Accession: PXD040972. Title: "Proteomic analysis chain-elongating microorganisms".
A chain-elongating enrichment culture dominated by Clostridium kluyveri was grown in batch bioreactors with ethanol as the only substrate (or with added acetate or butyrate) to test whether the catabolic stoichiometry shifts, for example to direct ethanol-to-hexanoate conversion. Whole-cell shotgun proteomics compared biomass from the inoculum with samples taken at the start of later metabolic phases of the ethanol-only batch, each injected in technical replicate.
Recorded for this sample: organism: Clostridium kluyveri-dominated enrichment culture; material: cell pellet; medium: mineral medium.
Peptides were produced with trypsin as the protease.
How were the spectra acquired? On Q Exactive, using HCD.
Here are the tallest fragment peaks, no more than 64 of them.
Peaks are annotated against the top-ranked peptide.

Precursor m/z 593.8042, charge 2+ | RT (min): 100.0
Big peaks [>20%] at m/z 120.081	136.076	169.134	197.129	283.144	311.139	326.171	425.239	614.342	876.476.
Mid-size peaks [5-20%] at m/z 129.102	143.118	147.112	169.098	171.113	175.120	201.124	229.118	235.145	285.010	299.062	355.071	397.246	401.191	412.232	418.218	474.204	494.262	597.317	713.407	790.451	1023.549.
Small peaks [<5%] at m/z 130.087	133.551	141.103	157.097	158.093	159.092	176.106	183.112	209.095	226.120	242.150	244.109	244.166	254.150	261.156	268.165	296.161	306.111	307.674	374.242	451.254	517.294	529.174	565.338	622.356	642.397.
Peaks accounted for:
175.120,y1+
418.218,y3+
517.294,y4+
614.342,y5+
307.674,y5++
713.407,y6+
876.476,y7+
1023.549,y8+
311.139,b2+
474.204,b3+
158.093,y1-NH3+
401.191,y3-NH3+
597.317,y5-NH3+
283.144,a2+
129.102,internal VG-CO
157.097,internal VG
169.134,internal VP-CO
197.129,internal VP
244.109,internal GW
254.150,internal PVG
120.081,imm F
136.076,imm Y
159.092,imm W
Peptide matches:
1. YFYVPVGWR 0.99
PTMs: none
Formula: C61H79N13O12
Mass error: -2.8 ppm
Matched intensity: 69%
Backbone bonds with an ion: 7 of 8
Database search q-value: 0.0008
Measured neutral mass: 1185.594 Da